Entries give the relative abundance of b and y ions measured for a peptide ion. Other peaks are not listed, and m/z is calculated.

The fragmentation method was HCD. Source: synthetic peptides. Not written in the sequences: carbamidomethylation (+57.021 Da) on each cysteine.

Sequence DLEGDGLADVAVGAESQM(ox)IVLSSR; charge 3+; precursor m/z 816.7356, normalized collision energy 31
(175.119, 999) = y1,
(229.118, 786) = b2,
(262.151, 747) = y2,
(349.183, 352) = y3,
(358.161, 119) = b3,
(411.231, 46) = y7++,
(462.267, 619) = y4,
(530.209, 216) = b5,
(561.336, 113) = y5,
(647.327, 37) = y12++,
(674.420, 81) = y6,
(700.315, 228) = b7,
(771.352, 104) = b8,
(821.455, 596) = y7,
(886.379, 195) = b9,
(949.514, 24) = y8,
(985.447, 68) = b10,
(1036.546, 359) = y9,
(1056.484, 31) = b11,
(1165.588, 78) = y10,
(1293.647, 572) = y12,
(1392.715, 36) = y13,
(1463.752, 144) = y14,
(1562.821, 36) = y15

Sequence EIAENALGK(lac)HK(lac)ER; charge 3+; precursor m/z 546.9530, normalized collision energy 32
(175.119, 496) = y1,
(243.134, 224) = b2,
(304.162, 77) = y2,
(314.171, 58) = b3,
(321.172, 83) = y4++,
(421.230, 133) = y5++,
(449.741, 638) = y6++,
(504.278, 210) = y3,
(506.283, 467) = y7++,
(541.801, 526) = y8++,
(598.823, 999) = y9++,
(641.337, 442) = y4,
(663.344, 386) = y10++,
(668.349, 40) = b11++,
(698.863, 798) = y11++,
(755.405, 7) = y12++,
(841.453, 128) = y5,
(898.474, 668) = y6,
(998.515, 7) = b9,
(1011.558, 232) = y7,
(1082.595, 34) = y8,
(1135.574, 3) = b10,
(1196.638, 29) = y9

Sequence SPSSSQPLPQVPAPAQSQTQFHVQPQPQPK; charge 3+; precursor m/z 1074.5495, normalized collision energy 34
(147.113, 90) = y1,
(185.092, 362) = b2,
(244.166, 853) = y2,
(272.124, 224) = b3,
(359.156, 216) = b4,
(469.277, 764) = y4,
(574.247, 476) = b6,
(671.299, 103) = b7,
(694.388, 740) = y6,
(784.384, 256) = b8,
(822.447, 100) = y7,
(881.436, 100) = b9,
(921.515, 239) = y8,
(973.498, 654) = y17++,
(1009.495, 103) = b10,
(1057.542, 999) = y19++,
(1058.574, 854) = y9,
(1107.077, 111) = y20++,
(1108.563, 181) = b11,
(1205.616, 227) = b12,
(1205.643, 227) = y10,
(1219.632, 315) = y22++,
(1324.701, 117) = y24++,
(1434.749, 159) = y12,
(1945.988, 132) = y17

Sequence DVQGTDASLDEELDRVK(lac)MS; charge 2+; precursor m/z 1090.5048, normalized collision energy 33
(215.103, 550) = b2,
(237.090, 110) = y2,
(343.161, 368) = b3,
(400.183, 117) = b4,
(437.206, 196) = y3,
(692.376, 557) = y5,
(807.403, 348) = y6,
(920.487, 335) = y7,
(1049.530, 463) = y8,
(1178.572, 566) = y9,
(1293.599, 999) = y10,
(1406.683, 584) = y11,
(1493.715, 976) = y12,
(1564.752, 465) = y13,
(1644.735, 120) = b15,
(1679.779, 354) = y14,
(1780.827, 99) = y15,
(1837.848, 342) = y16

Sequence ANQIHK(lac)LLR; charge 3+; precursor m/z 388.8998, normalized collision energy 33
(175.119, 725) = y1,
(186.087, 112) = b2,
(288.203, 350) = y2,
(301.205, 17) = y4++,
(314.146, 18) = b3,
(369.735, 829) = y5++,
(401.287, 467) = y3,
(426.277, 92) = y6++,
(547.327, 23) = y8++,
(564.289, 26) = b5,
(601.403, 933) = y4,
(738.462, 999) = y5,
(764.405, 31) = b6,
(851.546, 221) = y6,
(990.573, 19) = b8

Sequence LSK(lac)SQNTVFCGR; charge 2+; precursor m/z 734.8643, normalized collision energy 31
(175.119, 700) = y1,
(201.123, 280) = b2,
(232.140, 999) = y2,
(401.239, 462) = b3,
(416.214, 189) = b7++,
(488.271, 226) = b4,
(539.240, 120) = y4,
(616.330, 22) = b5,
(638.308, 208) = y5,
(647.808, 276) = b11++,
(730.373, 75) = b6,
(831.421, 27) = b7,
(853.398, 265) = y7,
(981.457, 392) = y8

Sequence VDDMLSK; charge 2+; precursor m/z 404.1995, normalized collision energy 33
(147.113, 783) = y1,
(215.103, 149) = b2,
(234.145, 999) = y2,
(347.229, 354) = y3,
(478.269, 117) = y4,
(593.296, 210) = y5,
(708.323, 654) = y6

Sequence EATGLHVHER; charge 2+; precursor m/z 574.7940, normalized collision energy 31
(175.119, 999) = y1,
(201.087, 180) = b2,
(304.162, 181) = y2,
(339.178, 332) = y5++,
(359.156, 94) = b4,
(395.720, 53) = y6++,
(424.230, 339) = y7++,
(441.220, 656) = y3,
(472.240, 82) = b5,
(474.754, 572) = y8++,
(510.273, 270) = y9++,
(540.289, 668) = y4,
(609.299, 122) = b6,
(677.348, 719) = y5,
(708.367, 60) = b7,
(790.432, 120) = y6,
(845.426, 41) = b8,
(847.453, 218) = y7,
(948.501, 220) = y8,
(974.469, 14) = b9

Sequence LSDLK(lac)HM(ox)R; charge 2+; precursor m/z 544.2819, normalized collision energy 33
(175.119, 545) = y1,
(201.123, 372) = b2,
(316.150, 542) = b3,
(322.154, 290) = y2,
(330.168, 179) = y4++,
(386.710, 373) = y5++,
(429.234, 136) = b4,
(444.224, 293) = y6++,
(459.213, 721) = y3,
(487.740, 999) = y7++,
(659.329, 419) = y4,
(766.409, 107) = b6,
(772.413, 284) = y5,
(887.440, 347) = y6,
(913.445, 51) = b7,
(974.472, 327) = y7

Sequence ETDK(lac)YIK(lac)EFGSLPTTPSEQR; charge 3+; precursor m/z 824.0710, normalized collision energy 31
(175.119, 352) = y1,
(231.098, 75) = b2,
(303.178, 88) = y2,
(308.656, 26) = y5++,
(432.220, 58) = y3,
(458.230, 230) = y8++,
(511.756, 7) = b7++,
(514.772, 3) = y9++,
(519.252, 12) = y4,
(546.241, 36) = b4,
(576.277, 41) = b8++,
(616.305, 265) = y5,
(660.333, 32) = y12++,
(709.304, 101) = b5,
(717.353, 124) = y6,
(818.400, 108) = y7,
(822.388, 70) = b6,
(915.453, 999) = y8,
(1022.504, 88) = b7,
(1028.537, 11) = y9,
(1115.569, 13) = y10,
(1120.558, 12) = y18++,
(1148.547, 6) = b19++,
(1151.547, 30) = b8,
(1172.591, 38) = y11,
(1298.615, 30) = b9,
(1319.659, 10) = y12,
(1442.669, 9) = b11,
(1555.753, 9) = b12

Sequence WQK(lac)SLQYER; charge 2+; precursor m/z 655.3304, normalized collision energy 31
(175.119, 329) = y1,
(301.650, 2) = b4++,
(304.162, 181) = y2,
(315.145, 288) = b2,
(354.687, 5) = y5++,
(467.225, 200) = y3,
(503.753, 13) = b7++,
(515.261, 143) = b3,
(562.291, 40) = y8++,
(595.283, 181) = y4,
(602.293, 18) = b4,
(708.367, 213) = y5,
(795.400, 676) = y6,
(995.516, 999) = y7,
(1006.499, 4) = b7,
(1123.574, 177) = y8